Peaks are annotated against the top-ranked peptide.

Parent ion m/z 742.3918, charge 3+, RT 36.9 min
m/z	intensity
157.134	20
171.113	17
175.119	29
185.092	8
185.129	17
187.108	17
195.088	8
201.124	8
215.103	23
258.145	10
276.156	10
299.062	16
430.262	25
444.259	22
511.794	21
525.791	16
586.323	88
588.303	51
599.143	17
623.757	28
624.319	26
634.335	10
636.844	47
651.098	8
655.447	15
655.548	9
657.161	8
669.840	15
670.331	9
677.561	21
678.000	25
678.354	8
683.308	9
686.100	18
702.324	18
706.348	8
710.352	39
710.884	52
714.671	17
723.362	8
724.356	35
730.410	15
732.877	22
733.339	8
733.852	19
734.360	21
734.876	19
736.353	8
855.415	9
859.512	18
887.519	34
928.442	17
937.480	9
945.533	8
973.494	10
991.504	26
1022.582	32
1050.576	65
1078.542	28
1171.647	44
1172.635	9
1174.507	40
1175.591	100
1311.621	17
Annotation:
- y11+, 1175.591
- b9+, 1050.576
- y11++, 588.303
- b8+, 887.519
- a9+, 1022.582
- y10+, 1078.542
- y9+, 991.504
- b8++, 444.259
- a8+, 859.512
- b9++, 525.791
- y12++, 669.840
- y9-H2O+, 973.494
Leading candidate: KRFPASSLYPSGSQTQIETK (confidence 55%); else something unlisted (confidence 45%)
Precursor neutral mass: 2224.154 Da

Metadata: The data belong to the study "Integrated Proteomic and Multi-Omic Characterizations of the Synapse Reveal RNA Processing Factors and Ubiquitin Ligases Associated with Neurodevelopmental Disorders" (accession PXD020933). Species listed for the study: Homo sapiens and Mus musculus. Recorded for this sample: strain: hiPSC-derived induced neurons; material: induced neurons; time: 3 weeks; extract: postsynaptic density fraction. Digest: trypsin. Acquisition: HCD on Q Exactive.